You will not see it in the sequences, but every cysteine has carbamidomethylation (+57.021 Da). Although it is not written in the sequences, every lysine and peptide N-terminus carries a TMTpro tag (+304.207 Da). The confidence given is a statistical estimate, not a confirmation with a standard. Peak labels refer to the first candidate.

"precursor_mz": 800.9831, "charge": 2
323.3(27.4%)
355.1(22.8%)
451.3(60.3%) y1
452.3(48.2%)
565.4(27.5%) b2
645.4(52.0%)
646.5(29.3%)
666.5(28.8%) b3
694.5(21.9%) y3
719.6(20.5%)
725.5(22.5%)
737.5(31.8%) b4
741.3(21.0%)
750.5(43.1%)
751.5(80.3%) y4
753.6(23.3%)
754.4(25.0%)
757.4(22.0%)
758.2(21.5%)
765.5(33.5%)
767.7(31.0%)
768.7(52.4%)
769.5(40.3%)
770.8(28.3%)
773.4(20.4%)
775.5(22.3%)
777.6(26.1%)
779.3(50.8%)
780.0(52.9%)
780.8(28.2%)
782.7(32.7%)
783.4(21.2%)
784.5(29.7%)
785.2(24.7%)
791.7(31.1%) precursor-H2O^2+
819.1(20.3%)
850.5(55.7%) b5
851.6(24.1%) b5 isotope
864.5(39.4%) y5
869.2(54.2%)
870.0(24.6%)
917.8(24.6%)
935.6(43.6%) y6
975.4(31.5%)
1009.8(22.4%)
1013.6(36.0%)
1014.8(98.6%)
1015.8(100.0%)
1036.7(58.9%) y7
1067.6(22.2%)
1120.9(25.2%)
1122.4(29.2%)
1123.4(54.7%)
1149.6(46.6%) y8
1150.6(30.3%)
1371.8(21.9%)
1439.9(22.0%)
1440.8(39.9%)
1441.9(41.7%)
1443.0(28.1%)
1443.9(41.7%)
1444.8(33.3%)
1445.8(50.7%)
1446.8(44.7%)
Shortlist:
1) FLTALGNEK - near certain, 99%
Mods: only the fixed ones
Calculated monoisotopic mass: 1599.9481 Da
Intensity explained: 24%
Backbone bonds with an ion: 7 of 8
From protein: Histone-lysine N-methyltransferase SETD2 (SETD2, Q9BYW2)
Neutral mass: 1599.952 Da
Stretches of unproven order: N7-E8

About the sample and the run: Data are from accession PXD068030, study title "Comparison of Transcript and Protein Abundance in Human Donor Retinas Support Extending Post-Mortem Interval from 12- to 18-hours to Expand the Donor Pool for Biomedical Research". The sample was sourced from Homo sapiens. Sample conditions: material: retina (macular punch inferior to fovea); mixed in multiplex: post-mortem interval 12 h and 18 h, 7 donors; fraction: high pH fraction 34% acetonitrile. Protease: trypsin. Peptides were fragmented with CID and the spectra were recorded on Orbitrap Eclipse. The fragment scans are low resolution (about ±0.5 m/z).